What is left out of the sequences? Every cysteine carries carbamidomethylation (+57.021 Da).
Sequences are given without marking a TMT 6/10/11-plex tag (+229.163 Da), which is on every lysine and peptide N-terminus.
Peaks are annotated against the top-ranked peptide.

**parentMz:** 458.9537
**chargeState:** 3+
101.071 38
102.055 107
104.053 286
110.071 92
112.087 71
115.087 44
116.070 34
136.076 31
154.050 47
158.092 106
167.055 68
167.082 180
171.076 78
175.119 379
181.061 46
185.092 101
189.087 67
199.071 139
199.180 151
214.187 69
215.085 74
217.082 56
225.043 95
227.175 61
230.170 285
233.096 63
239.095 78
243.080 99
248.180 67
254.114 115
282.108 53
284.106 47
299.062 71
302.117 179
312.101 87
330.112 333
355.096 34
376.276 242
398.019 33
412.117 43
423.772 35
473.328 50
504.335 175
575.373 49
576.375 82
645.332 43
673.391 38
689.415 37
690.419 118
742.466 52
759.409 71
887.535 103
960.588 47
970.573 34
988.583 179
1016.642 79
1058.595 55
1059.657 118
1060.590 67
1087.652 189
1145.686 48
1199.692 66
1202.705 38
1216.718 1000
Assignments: 175.119 [y1], 1016.642 [y7], 887.535 [b4], 988.583 [b5], 1087.652 [b6], 158.092 [y1-NH3], 970.573 [b5-H2O], 960.588 [a5], 1059.657 [a6], 102.055 [Imm-E], 112.087 [Imm-R-NH3], 230.170 [intact tag]
Hits:
1. ENGKTVIR 98%
Theoretical neutral mass: 1373.8396 Da; Error: -0.3 ppm; Bonds covered: 5 of 7; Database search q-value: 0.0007; Species: Homo sapiens; Stretches of unproven order: N2-K4

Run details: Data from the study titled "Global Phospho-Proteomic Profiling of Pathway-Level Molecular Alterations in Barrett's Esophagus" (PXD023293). The sample comes from Homo sapiens. Sample details: material: esophageal biopsy; multiplexed: Barrett's esophagus, paired adjacent normal and non-Barrett's control biopsies. The digestion used trypsin. Recorded on Q Exactive HF-X. The peak lists were processed by MaxQuant, which moves fragments of known charge to their 1+ m/z.